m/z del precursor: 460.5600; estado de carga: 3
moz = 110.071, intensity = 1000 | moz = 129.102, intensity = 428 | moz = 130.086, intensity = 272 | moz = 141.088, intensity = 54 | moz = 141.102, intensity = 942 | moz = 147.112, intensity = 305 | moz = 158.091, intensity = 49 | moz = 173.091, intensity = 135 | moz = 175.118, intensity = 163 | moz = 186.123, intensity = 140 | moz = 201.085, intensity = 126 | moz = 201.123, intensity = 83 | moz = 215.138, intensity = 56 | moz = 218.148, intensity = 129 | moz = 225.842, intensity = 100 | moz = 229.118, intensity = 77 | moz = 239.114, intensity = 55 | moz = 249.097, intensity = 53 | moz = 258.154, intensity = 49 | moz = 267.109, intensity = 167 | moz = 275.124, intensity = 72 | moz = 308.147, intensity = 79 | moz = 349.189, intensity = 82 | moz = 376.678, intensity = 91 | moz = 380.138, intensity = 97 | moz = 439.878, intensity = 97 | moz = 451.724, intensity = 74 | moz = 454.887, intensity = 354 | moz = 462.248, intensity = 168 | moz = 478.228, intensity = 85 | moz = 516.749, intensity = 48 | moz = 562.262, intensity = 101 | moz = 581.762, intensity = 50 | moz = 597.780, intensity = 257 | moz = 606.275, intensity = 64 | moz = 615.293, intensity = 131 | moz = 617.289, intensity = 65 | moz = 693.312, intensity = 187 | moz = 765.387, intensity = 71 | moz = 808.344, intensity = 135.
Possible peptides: {"(+57.02)-KAEIEHHEMAK": 0.50, "K(+57.02)AEIEHHEMAK": 0.40}
Organism: Homo sapiens | Precursor neutral mass: 1378.658 Da
Fragment ions, taking the likeliest candidate:
110.071  immonium H
129.102  y1-H2O
130.086  y1-NH3
147.112  y1
173.091  internal AE-CO
186.123  b1
201.085  internal AE
201.123  y2-NH3
218.148  y2
239.114  internal EH-CO
249.097  internal EH-H2O
267.109  internal EH
275.124  internal HH
308.147  y5++
349.189  y3
376.678  y6++
451.724  b7++
454.887  prec-NH3+++
478.228  y4
562.262  y9++
581.762  b9++
597.780  y10++
615.293  y5
617.289  b10++
765.387  b6

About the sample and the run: The sample was prepared from Homo sapiens. Recorded for this sample: strain: Expi293F; material: purified recombinant PBAF complex bound to acetylated nucleosome; treatment: DSS cross-linking with ADP-BeF3. Proteolytic enzyme: trypsin. Tandem mass spectra were obtained on Q Exactive by means of HCD fragmentation.